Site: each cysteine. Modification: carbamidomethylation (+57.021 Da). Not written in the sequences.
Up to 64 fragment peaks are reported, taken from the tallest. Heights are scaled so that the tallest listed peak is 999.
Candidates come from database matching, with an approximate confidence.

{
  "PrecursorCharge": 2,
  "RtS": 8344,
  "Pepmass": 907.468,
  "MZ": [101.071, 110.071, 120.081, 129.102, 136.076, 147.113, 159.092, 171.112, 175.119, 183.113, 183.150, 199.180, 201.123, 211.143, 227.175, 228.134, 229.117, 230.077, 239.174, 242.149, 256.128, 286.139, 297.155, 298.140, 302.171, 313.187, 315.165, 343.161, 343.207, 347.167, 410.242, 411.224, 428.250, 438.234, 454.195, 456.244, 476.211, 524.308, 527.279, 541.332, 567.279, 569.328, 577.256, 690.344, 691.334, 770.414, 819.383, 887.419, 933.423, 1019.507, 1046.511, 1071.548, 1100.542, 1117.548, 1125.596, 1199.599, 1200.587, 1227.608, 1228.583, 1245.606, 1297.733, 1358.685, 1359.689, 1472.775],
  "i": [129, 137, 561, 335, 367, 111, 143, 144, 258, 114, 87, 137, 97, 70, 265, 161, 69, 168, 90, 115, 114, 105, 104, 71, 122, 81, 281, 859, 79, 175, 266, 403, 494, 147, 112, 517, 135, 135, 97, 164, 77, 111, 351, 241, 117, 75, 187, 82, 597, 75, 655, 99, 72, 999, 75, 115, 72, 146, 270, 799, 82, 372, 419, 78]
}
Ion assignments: {"175.119": "y1 +R", "347.167": "y3 +S[Formyl]G", "476.211": "y4 +E", "577.256": "y5 +T", "690.344": "y6 +I", "819.383": "y7 +E", "933.423": "y8 +N", "1046.511": "y9 +L", "1117.548": "y10 +A", "1245.606": "y11 +Q", "1358.685": "y12 +L", "171.112": "b2 +LG", "228.134": "b3 +G", "343.161": "b4 +D", "456.244": "b5 +L", "569.328": "b6 +L", "1228.583": "y11-NH3", "438.234": "b5-H2O", "315.165": "a4", "428.250": "a5", "541.332": "a6", "199.180": "internal LL-CO", "201.123": "internal DL-CO", "227.175": "internal LL", "229.117": "internal DL", "230.077": "internal GGD", "242.149": "internal LQ", "286.139": "internal GDL", "313.187": "internal LQA", "101.071": "Q immonium", "1359.689": "y12+i"}
Putative peptide: LGGDLLQALNEITES[Formyl]GR
Confidence: 90%
Chemical formula: C76H128N22O29
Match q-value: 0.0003
Source protein: Integrin beta-2 (Itgb2, P11835)
Protein positions: 150-166
Organism: Mus musculus
Neutral mass: 1812.921 Da
Order not fixed by the main ion series: L1-G2, S15-G16

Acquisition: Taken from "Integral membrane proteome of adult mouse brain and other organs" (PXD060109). The origin of the sample is Mus musculus. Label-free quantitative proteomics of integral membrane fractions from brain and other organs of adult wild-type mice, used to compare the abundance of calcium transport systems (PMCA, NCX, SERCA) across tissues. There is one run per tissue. Experimental condition: genotype: wild type; material: spleen; extract: integral membrane fraction (carbonate-extracted); time: adult. Digestion of the proteins employed trypsin.